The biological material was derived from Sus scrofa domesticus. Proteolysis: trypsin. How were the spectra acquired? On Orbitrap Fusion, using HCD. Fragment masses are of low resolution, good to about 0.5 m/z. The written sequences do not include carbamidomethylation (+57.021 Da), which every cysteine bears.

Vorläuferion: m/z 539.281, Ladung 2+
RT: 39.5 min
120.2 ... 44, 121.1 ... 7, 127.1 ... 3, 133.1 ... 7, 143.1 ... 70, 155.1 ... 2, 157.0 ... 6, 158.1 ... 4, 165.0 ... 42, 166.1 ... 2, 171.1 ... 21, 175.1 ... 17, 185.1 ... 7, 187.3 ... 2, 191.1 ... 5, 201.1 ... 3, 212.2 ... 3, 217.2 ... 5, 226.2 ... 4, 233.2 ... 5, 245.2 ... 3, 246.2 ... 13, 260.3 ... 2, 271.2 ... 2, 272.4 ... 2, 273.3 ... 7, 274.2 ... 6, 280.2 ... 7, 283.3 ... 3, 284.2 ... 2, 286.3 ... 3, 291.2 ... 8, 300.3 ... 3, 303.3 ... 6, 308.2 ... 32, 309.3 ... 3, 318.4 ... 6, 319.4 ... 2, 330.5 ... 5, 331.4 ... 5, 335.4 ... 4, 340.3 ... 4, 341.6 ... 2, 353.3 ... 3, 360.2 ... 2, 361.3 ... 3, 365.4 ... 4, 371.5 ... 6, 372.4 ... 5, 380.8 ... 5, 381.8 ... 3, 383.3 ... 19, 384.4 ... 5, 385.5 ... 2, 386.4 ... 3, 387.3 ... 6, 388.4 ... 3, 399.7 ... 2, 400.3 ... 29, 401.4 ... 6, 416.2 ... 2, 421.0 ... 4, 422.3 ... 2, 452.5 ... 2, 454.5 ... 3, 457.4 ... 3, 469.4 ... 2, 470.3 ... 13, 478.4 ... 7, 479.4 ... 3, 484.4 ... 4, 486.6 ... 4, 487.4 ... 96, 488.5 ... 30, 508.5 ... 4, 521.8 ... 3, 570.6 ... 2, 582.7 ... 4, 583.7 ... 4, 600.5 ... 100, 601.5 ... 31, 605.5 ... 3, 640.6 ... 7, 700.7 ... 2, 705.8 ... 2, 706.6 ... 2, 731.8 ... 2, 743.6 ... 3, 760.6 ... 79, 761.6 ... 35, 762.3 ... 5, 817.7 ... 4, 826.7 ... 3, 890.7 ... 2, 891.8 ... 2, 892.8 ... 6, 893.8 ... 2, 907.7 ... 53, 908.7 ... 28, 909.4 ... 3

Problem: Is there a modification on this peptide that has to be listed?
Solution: No, none to report.

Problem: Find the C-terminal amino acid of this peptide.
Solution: R, arginine.

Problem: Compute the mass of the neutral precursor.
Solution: 1076.547 Da. Working: subtract the proton mass 1.00728 from the m/z, then multiply by 2.

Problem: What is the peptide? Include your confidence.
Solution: GIFCISPQR (99%)

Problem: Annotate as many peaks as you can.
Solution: immonium F at 120.2, a2 at 143.1, b2 at 171.1, y1 at 175.1, b3-H2O at 300.3, y2 at 303.3, b3 at 318.4, y3-NH3 at 383.3, y3-NH3+i at 384.4, y3 at 400.3, y3+i at 401.4, y4-NH3 at 470.3, b4 at 478.4, b4+i at 479.4, y4 at 487.4, y4+i at 488.5, y5 at 600.5, y5+i at 601.5, y6 at 760.6, y6+i at 761.6, y7 at 907.7, y7+i at 908.7

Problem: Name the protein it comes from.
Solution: Polyamine-transporting ATPase 13A3 (ATP13A3, A0A8D0LVQ0), residues 533 to 541; number of other genes with the same peptide: 25.

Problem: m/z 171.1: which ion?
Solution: The identity of the m/z 171.1 peak is b2: the first 2 residues (GI), charge 1+.

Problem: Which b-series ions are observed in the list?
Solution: b2, b3 and b4.

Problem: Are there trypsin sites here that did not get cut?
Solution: Zero.